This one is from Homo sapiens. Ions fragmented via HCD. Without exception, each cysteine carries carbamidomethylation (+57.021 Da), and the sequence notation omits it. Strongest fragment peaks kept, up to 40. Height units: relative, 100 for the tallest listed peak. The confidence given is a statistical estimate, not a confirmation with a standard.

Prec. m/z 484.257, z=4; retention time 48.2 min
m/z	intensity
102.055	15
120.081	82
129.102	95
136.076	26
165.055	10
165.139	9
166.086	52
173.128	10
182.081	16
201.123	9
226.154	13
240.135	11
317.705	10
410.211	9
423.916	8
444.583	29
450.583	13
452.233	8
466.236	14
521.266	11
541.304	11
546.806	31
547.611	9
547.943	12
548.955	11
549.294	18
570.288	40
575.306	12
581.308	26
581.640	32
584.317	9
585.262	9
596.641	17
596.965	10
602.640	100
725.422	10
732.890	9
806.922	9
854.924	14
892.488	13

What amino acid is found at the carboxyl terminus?
That is phenylalanine (F).

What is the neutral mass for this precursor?
A neutral mass of 1932.999 Da follows from (m/z − 1.00728) × 4.

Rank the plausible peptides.
1) KPPM(+15.99)DEKSLEEARKIF (confidence 99%)

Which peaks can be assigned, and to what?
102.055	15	immonium E
120.081	82	immonium F
129.102	95	?
136.076	26	?
165.055	10	?
165.139	9	?
166.086	52	y1
173.128	10	int. SL-CO
182.081	16	?
201.123	9	int. SL
226.154	13	b2
240.135	11	?
317.705	10	y5^2+
410.211	9	?
423.916	8	?
444.583	29	?
450.583	13	y11^3+
452.233	8	b4-H2O
466.236	14	?
521.266	11	?
541.304	11	?
546.806	31	y9^2+
547.611	9	?
547.943	12	?
548.955	11	?
549.294	18	?
570.288	40	y14^3+
575.306	12	?
581.308	26	?
581.640	32	?
584.317	9	?
585.262	9	b5
596.641	17	?
596.965	10	?
602.640	100	y15^3+
725.422	10	?
732.890	9	y12^2+
806.922	9	?
854.924	14	y14^2+
892.488	13	y7